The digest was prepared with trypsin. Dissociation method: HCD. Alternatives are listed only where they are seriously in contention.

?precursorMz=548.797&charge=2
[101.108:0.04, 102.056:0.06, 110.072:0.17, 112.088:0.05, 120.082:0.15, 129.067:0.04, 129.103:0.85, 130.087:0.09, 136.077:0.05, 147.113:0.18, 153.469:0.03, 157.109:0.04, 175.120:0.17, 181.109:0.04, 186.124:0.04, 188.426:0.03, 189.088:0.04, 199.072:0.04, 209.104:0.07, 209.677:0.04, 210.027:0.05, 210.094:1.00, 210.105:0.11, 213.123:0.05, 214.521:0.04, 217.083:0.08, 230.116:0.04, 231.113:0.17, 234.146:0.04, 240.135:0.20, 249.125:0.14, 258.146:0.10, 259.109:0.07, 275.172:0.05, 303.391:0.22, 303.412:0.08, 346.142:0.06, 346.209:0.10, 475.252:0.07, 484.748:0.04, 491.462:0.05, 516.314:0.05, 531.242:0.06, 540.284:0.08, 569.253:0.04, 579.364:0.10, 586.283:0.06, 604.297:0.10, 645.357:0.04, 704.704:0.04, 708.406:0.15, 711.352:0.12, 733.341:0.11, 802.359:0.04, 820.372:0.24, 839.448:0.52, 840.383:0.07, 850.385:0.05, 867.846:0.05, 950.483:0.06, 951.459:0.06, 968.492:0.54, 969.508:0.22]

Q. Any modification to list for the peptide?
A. No.

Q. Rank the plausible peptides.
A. KEMELYRK (confidence 99%)

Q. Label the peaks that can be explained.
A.
y1-H2O: 129.103
y7: 968.492
y6: 839.448
b2-H2O: 240.135
y1: 147.113
y5: 708.406
b2: 258.146
y4: 579.364
y1-NH3: 130.087
prec-NH3++: 540.284
imm. E: 102.056
y7-NH3: 951.459
b7: 950.483
imm. Y: 136.077
imm. R-NH3: 112.088
y7++: 484.748
a1: 101.108
Looks chimeric with: EFSEEEAQK (2+), giving y2 275.172, y3 346.209, y4 475.252, y5 604.297, y6 733.341, y7 820.372